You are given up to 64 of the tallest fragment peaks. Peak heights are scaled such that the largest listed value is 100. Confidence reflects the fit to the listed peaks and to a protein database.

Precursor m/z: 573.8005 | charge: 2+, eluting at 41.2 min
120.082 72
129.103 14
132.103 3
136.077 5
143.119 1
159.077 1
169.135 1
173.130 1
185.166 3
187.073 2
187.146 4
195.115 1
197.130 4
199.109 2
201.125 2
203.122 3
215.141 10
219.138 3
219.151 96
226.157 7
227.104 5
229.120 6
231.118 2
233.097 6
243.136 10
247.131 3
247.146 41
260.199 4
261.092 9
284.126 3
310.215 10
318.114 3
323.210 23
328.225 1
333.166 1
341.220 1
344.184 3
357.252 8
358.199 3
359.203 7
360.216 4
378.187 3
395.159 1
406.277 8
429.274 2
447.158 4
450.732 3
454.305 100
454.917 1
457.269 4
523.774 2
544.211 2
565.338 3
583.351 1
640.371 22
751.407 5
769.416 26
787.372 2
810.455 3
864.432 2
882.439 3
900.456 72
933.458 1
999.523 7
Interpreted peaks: {"120.082": "imm(F)", "132.103": "y1", "159.077": "EG-CO internal", "187.073": "EG internal", "195.115": "PP internal", "199.109": "EP-CO internal", "203.122": "VM-CO internal", "219.151": "a2", "226.157": "PK internal", "227.104": "EP internal", "231.118": "VM internal", "233.097": "ME-CO internal", "247.146": "b2", "260.199": "y2", "261.092": "ME internal", "284.126": "GEP internal", "318.114": "MEG internal", "323.210": "PPK internal", "357.252": "y3", "378.187": "b3", "447.158": "MEGE internal", "450.732": "y8²⁺", "454.305": "y4", "565.338": "y5-H2O", "583.351": "y5", "640.371": "y6", "751.407": "y7-H2O", "769.416": "y7", "882.439": "y8-H2O", "900.456": "y8", "999.523": "y9"}
What it could be:
1. FVMEGEPPKL: 99%
Modified residues: none | Formula: C53H83N11O15S | Error: +6.4 ppm | Explained intensity: 81% | Backbone bonds with an ion: 9 of 9 | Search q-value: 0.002 | Species: Homo sapiens | Neutral mass: 1145.586 Da | Stretches of unproven order: none

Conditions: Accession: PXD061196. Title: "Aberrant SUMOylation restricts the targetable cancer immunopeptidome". Sample from Homo sapiens. The sample: strain: Karpas-1106P; material: cells (cell line); health: primary mediastinal large B-cell lymphoma; extract: HLA class-I bound peptides (W6/32 immunopurification). The peptides were not produced by a protease digestion step. Spectra from Q Exactive, fragmentation method HCD.